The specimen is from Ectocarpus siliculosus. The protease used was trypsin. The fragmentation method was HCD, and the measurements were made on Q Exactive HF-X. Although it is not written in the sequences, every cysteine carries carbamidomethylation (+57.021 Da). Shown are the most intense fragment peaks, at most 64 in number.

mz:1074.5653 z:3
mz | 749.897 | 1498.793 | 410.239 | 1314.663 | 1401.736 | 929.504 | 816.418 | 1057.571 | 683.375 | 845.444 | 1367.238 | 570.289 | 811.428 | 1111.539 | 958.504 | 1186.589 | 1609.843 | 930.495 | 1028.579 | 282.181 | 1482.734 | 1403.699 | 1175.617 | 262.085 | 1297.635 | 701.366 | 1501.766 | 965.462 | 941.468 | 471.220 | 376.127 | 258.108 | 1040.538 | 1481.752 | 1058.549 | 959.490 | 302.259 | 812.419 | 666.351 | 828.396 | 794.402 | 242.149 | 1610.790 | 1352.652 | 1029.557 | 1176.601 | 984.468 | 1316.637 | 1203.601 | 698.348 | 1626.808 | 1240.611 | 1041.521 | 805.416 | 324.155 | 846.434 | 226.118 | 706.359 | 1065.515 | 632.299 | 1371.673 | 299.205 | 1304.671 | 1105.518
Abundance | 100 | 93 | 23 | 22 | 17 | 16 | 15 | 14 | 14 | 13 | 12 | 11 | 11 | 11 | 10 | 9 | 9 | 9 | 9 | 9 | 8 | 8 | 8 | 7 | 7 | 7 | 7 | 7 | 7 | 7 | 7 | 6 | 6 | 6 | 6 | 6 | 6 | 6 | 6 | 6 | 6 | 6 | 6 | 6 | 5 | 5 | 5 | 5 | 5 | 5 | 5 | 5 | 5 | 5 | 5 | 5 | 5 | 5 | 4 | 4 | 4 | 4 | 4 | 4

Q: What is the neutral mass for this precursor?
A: 3220.674 Da, obtained as 3 × (m/z − 1.00728).

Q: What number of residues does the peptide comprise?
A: 29 residues long.

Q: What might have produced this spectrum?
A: {"LVGDANLQFVEQPALQPPEFVINQADQLK": 0.99}

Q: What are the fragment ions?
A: 749.90 is y13(2+), 1498.79 is y13, 410.24 is internal QPAL, 1314.66 is b12, 1401.74 is y12, 929.50 is y8, 816.42 is y7, 1057.57 is b10, 683.38 is b7, 570.29 is b6, 811.43 is b8, 958.50 is b9, 1186.59 is b11, 1609.84 is y14-NH3, 1028.58 is y9, 282.18 is internal PAL, 1482.73 is b14, 1297.64 is b12-NH3, 701.37 is y12(2+), 941.47 is b9-NH3, 471.22 is internal PPEF, 258.11 is internal EQ, 1040.54 is b10-NH3, 1481.75 is y13-NH3, 666.35 is b7-NH3, 794.40 is b8-NH3, 242.15 is internal LQ, 805.42 is y14-NH3(2+), 324.16 is internal PPE, 226.12 is internal QP, 1304.67 is y11

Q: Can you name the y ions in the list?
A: y7, y8, y9, y11, y12 and y13.

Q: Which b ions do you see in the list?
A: b6, b7, b8, b9, b10, b11, b12 and b14.

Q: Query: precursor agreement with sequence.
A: The error is -0.9 ppm relative to the theoretical m/z of 1074.5662.

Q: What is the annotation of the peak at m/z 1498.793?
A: At m/z 1498.793 the ion is y13, which denotes the last 13 residues (PPEFVINQADQLK), charge 1+.